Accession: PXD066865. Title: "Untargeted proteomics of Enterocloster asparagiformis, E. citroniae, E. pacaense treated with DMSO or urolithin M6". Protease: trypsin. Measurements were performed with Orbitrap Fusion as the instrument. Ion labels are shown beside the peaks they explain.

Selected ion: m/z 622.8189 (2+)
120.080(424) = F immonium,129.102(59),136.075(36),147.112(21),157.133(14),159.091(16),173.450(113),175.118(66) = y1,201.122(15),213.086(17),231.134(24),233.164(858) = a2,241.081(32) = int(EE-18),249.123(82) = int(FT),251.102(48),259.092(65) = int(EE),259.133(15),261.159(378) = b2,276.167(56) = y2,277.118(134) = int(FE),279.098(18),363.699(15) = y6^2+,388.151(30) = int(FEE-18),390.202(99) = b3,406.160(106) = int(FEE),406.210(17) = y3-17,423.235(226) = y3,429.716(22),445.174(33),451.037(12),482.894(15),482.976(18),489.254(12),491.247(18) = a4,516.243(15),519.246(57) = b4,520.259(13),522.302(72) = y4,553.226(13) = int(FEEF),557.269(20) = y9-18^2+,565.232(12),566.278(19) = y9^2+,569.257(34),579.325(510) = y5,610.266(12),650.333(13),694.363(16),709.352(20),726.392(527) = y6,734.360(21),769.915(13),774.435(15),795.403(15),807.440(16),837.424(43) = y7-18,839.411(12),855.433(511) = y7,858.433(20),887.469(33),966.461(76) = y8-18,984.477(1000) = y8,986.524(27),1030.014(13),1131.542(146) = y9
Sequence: LFEEFGVFTR
P(correct): 99%
Mods: none
Elemental formula: C60H85N13O16
Calculated monoisotopic mass: 1243.6237 Da
Precursor mass error: -0.4 ppm
Matched intensity: 87%
Bond coverage: 9 of 9
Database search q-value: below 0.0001
Protein match: Glutamate--ammonia ligase, catalytic domain protein (glnA, C0CU24)
Position in protein: 556-565
Observed mass: 1243.623 Da